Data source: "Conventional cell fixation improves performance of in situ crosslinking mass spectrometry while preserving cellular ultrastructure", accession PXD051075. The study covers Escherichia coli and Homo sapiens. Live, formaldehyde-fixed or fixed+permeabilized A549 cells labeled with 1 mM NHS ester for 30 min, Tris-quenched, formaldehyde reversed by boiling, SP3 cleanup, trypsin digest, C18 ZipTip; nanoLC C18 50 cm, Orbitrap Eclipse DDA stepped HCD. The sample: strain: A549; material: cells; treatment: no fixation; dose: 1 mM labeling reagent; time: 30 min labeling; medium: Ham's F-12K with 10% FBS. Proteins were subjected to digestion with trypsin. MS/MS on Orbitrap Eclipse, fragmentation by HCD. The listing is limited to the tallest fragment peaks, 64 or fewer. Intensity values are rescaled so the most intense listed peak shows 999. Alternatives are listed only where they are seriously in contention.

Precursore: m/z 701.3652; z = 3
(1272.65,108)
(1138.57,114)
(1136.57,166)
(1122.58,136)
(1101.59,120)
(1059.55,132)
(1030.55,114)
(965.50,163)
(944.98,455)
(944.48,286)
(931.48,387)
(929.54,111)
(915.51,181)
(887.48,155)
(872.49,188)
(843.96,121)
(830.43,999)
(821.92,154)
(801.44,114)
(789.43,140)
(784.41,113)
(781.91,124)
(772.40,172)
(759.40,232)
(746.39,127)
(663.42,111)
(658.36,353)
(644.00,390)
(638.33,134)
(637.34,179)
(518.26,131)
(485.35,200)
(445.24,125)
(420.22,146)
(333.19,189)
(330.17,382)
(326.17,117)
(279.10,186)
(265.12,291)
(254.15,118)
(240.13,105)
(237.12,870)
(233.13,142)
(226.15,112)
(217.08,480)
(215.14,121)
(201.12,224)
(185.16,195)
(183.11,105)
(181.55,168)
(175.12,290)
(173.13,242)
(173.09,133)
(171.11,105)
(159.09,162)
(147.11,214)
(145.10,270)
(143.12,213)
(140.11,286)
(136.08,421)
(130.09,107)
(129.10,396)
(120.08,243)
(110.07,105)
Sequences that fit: unassigned
Observed mass: 2101.074 Da